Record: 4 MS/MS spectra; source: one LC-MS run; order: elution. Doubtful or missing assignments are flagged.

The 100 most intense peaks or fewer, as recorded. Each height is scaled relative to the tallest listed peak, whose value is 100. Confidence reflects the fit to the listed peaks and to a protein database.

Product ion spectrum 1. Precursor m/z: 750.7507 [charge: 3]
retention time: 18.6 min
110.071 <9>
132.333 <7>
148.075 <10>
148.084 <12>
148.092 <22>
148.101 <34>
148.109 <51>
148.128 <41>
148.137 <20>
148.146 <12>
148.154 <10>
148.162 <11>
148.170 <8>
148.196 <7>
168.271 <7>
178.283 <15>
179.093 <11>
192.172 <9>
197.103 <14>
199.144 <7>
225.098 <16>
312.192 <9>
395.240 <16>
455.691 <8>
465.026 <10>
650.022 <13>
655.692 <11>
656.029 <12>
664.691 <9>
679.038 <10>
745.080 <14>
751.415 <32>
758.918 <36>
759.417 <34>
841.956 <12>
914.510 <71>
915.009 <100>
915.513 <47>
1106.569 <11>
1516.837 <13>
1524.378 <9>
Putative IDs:
1. VVSHPTLPVTITAHEDRHIK (confidence 60%)
Assigned peaks: y9+ at 1106.569; y13+ at 1516.837; y13++ at 758.918; y16++ at 914.510; y17+++ at 655.692; b2+ at 199.144; precursor-NH3+++ at 745.080; internal PTL at 312.192; imm. H at 110.071; y17+++ iso1 at 656.029; y13++ iso1 at 759.417; y16++ iso1 at 915.009; y16++ iso2 at 915.513

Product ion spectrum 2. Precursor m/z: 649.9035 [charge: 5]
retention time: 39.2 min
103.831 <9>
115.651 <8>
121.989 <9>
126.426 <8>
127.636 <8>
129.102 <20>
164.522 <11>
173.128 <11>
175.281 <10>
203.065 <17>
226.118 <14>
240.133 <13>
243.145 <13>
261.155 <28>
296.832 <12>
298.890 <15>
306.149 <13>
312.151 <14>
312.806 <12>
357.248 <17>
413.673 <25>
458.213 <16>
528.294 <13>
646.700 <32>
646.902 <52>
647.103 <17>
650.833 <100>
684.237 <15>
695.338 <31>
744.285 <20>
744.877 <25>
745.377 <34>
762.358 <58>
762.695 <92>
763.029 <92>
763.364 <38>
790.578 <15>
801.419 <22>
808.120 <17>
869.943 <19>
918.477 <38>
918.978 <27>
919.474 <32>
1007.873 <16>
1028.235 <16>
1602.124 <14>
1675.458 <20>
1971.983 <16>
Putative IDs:
1. QMEKDETVSDC[+57.0215]SPHIANIGRLVEDMENK (confidence 60%)
Assigned peaks: y2+ at 261.155; y13++ at 744.877; y14++ at 801.419; y15++ at 869.943; y16++ at 918.477; y20+++ at 762.358; y1-H2O+ at 129.102; y2-H2O+ at 243.145; b6-NH3+ at 744.285; y13++ iso1 at 745.377; y20+++ iso1 at 762.695; y20+++ iso2 at 763.029; y20+++ iso3 at 763.364; y16++ iso1 at 918.978; y16++ iso2 at 919.474

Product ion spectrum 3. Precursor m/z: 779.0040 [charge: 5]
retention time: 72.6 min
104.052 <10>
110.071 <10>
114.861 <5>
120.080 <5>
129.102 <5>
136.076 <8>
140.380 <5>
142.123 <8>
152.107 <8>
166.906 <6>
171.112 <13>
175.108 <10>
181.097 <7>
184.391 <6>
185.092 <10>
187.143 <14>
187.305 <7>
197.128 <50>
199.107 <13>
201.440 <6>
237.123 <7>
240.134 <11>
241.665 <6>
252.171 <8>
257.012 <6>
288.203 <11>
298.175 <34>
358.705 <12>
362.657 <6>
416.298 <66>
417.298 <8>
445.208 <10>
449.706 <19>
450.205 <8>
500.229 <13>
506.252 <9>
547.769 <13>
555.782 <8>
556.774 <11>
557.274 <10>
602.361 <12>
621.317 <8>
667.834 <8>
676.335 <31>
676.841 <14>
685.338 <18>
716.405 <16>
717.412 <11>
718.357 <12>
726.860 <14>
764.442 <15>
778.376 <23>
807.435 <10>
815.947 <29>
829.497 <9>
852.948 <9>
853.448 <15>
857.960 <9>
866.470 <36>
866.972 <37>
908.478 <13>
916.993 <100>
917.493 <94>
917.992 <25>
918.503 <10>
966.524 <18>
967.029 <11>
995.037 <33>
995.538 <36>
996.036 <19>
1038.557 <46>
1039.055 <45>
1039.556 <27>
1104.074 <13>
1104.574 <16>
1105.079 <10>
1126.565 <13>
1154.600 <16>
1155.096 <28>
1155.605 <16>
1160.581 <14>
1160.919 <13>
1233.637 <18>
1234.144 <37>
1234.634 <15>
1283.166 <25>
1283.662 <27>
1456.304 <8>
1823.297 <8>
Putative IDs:
1. LTTPTYGDLNHLVSATMSGVTTSLRFP[+15.9949]GQLNADLRK (confidence 90%)
Theoretical neutral mass: 3889.9996 Da
Precursor error: -4.1 ppm
Assigned peaks: y2++ at 152.107; y3+ at 416.298; y5+ at 602.361; y6+ at 716.405; y6++ at 358.705; y7+ at 829.497; y14++ at 815.947; y15++ at 866.470; y16++ at 916.993; y17++ at 966.524; y18++ at 995.037; y19++ at 1038.557; y20++ at 1104.074; y21++ at 1154.600; y23++ at 1233.637; y24++ at 1283.166; y31+++ at 1126.565; y1-H2O+ at 129.102; y14-NH3++ at 807.435; y15-NH3++ at 857.960; y16-NH3++ at 908.478; b2-H2O+ at 197.128; b3-H2O+ at 298.175; a2+ at 187.143; internal TP-CO at 171.112; internal TP-H2O at 181.097; internal TP at 199.107; imm. M at 104.052; imm. H at 110.071; imm. F at 120.080; imm. Y at 136.076; y3+ iso1 at 417.298; y6+ iso1 at 717.412; y15++ iso1 at 866.972; y16++ iso1 at 917.493; y16++ iso2 at 917.992; y17++ iso1 at 967.029; y18++ iso1 at 995.538; y18++ iso2 at 996.036; y19++ iso1 at 1039.055; y19++ iso2 at 1039.556; y20++ iso1 at 1104.574; y20++ iso2 at 1105.079; y21++ iso1 at 1155.096; y21++ iso2 at 1155.605; y23++ iso1 at 1234.144; y24++ iso1 at 1283.662

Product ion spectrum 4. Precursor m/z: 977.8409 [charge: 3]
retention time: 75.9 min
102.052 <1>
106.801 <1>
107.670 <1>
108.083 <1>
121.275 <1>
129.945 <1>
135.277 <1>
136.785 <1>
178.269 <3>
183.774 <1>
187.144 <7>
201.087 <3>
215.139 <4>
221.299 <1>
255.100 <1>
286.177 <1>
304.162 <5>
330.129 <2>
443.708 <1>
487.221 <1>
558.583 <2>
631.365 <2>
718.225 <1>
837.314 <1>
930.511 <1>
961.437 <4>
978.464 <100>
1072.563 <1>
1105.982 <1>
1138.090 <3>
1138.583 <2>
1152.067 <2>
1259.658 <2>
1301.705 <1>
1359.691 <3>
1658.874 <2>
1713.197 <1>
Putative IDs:
1. TLAEELMQTQQMLLNKEEAVLELEK (confidence 90%)
Theoretical neutral mass: 2930.4981 Da
Precursor error: +1.0 ppm
Assigned peaks: y5+ at 631.365; y8+ at 930.511; y11+ at 1301.705; y14+ at 1658.874; y18++ at 1072.563; y19++ at 1138.090; b2+ at 215.139; b3+ at 286.177; a2+ at 187.144; internal AEE at 330.129; y19++ iso1 at 1138.583

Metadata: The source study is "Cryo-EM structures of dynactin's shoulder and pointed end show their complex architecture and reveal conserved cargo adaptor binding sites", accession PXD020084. In terms of species, the sample is from Homo sapiens. Purified dynactin crosslinked with BS3, acetone precipitated, reduced, alkylated, Lys-C/trypsin digested; crosslinks enriched by SCX or peptide SEC fractionation; nanoLC on 50 cm EASY-Spray column, Orbitrap Fusion Lumos data-dependent acquisition. Sample details: run type: fraction series; material: purified dynactin complex from brain; treatment: BS3 crosslinking; dose: 1.5 mM BS3; time: 2 hours crosslinking at 4 °C; extract: peptide size exclusion crosslink enrichment; fraction: SEC fraction 9. Protease: trypsin. Acquired on Orbitrap Fusion Lumos.